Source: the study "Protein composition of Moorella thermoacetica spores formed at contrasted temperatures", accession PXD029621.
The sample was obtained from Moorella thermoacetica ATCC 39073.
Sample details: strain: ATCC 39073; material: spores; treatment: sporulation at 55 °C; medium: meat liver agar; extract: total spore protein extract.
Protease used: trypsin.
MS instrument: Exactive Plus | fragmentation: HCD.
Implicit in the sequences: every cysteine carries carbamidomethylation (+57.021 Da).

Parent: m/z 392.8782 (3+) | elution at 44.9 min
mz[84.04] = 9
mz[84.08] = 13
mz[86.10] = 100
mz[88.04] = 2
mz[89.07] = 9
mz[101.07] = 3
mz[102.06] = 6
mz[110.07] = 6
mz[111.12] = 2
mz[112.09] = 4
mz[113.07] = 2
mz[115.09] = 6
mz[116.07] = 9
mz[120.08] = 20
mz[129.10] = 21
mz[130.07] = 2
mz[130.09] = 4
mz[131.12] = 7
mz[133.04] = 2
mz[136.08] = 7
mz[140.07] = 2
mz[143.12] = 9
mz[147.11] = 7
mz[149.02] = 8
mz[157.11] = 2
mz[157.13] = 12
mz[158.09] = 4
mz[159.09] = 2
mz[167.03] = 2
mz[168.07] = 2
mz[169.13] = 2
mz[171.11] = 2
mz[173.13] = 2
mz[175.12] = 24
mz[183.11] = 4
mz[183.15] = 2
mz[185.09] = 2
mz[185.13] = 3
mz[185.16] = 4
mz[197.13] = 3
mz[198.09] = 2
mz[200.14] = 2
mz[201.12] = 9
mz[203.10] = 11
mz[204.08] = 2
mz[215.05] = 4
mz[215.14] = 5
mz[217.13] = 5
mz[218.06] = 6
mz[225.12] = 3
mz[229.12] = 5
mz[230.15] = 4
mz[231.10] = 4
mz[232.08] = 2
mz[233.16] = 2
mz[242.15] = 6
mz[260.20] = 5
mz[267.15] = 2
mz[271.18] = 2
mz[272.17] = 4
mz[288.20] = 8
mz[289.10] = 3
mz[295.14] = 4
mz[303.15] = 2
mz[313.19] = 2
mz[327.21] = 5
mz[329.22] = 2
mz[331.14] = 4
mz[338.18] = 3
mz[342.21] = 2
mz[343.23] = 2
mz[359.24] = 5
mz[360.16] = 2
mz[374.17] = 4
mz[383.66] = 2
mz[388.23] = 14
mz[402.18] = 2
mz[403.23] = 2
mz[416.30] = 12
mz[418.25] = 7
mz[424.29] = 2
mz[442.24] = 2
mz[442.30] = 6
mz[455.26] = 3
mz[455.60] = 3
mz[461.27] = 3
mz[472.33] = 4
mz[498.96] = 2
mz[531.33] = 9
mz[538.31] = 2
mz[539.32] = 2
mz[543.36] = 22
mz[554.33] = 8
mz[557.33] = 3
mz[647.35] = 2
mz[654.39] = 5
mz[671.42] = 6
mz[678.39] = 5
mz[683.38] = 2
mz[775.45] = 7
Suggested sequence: ACGLPFDLRK
Match confidence: 99%
Modifications: only the fixed ones
Molecular formula: C52H85N15O14S
Theoretical neutral mass: 1175.6121 Da
Error: +0.6 ppm
Explained intensity: 40%
Backbone bonds with an ion: 7 of 9
Fragment assignments: 84.08 [imm K-NH3]; 86.10 [imm L/I]; 88.04 [imm D]; 112.09 [imm R-NH3]; 120.08 [imm F]; 129.10 [y(1)-H2O]; 130.09 [y(1)-NH3]; 133.04 [imm C(cam)]; 147.11 [y(1)]; 200.14 [y(3)-NH3(2+)]; 204.08 [a(2)]; 232.08 [b(2)]; 289.10 [b(3)]; 331.14 [internal CGL]; 360.16 [internal PFD]; 388.23 [y(6)(2+)]; 402.18 [b(4)]; 416.30 [y(3)]; 531.33 [y(4)]; 678.39 [y(5)]; 775.45 [y(6)]